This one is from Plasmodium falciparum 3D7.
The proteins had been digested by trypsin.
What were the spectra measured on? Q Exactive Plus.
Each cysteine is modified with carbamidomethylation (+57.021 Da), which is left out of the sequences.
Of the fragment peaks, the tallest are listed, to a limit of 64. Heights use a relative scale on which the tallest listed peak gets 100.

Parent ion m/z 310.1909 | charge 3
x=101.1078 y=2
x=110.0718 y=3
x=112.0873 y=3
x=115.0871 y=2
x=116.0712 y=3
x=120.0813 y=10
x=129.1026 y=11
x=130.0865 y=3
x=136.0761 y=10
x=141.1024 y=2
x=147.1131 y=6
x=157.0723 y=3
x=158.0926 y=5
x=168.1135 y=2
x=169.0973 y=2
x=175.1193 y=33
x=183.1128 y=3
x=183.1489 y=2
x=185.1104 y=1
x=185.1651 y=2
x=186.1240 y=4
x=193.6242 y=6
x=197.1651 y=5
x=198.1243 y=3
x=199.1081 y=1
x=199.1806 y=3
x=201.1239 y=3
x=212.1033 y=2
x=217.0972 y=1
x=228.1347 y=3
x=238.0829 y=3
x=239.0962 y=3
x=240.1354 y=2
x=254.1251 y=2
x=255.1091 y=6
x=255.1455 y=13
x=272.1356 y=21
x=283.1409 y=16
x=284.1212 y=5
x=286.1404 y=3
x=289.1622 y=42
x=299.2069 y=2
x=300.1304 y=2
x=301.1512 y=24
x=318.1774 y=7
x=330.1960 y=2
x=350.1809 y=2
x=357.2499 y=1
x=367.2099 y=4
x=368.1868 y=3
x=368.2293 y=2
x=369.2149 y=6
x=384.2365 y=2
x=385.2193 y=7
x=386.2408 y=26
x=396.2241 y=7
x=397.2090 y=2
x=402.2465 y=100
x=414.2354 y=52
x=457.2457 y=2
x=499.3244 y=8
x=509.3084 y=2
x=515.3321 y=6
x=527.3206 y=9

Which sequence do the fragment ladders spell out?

The precursor's neutral mass is 927.551 Da, given m/z 310.1909 and charge 3+.

The y ladder begins at 19.018 (water plus a proton) and is read from the C-terminus:
y1 175.1193: +156.1015 = R
y2 289.1622: +114.0429 = N
y3 402.2465: +113.0843 = L/I
y4 515.3321: +113.0856 = L/I
How far from the last y ion to MH+? 413.23 = a gap of unknown composition

Beginning at a proton (1.007), read the b ions from the N-terminus:
b2 186.1240: +185.1167 = a gap that could be G + K
b3 301.1512: +115.0272 = D
b4 414.2354: +113.0842 = L/I
b5 527.3206: +113.0852 = L/I
The gap from the last b ion to the whole peptide (MH+, less water) is 383.23, which corresponds to a gap of unknown composition

These singly charged ions give only part of the sequence: (185.1167 Da)DLLLNR. L = Leu or Ile.

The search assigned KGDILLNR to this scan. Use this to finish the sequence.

185.1167 = KG (calculated 185.116)
Calculated mass 927.550 Da; observed 927.551 Da.

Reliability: 0.99
Peak labels:
mz,ion
101.1078,a1
112.0873,imm(R-NH3)
158.0926,y1-NH3
168.1135,b2-H2O
169.0973,b2-NH3
175.1193,y1
186.1240,b2
199.1081,b4-NH3++
228.1347,int LN
272.1356,y2-NH3
283.1409,b3-H2O
284.1212,b3-NH3
286.1404,int GDI
289.1622,y2
301.1512,b3
369.2149,b7-NH3++
384.2365,y3-H2O
385.2193,y3-NH3
386.2408,a4
396.2241,b4-H2O
397.2090,b4-NH3
402.2465,y3
414.2354,b4
499.3244,a5
509.3084,b5-H2O
515.3321,y4
527.3206,b5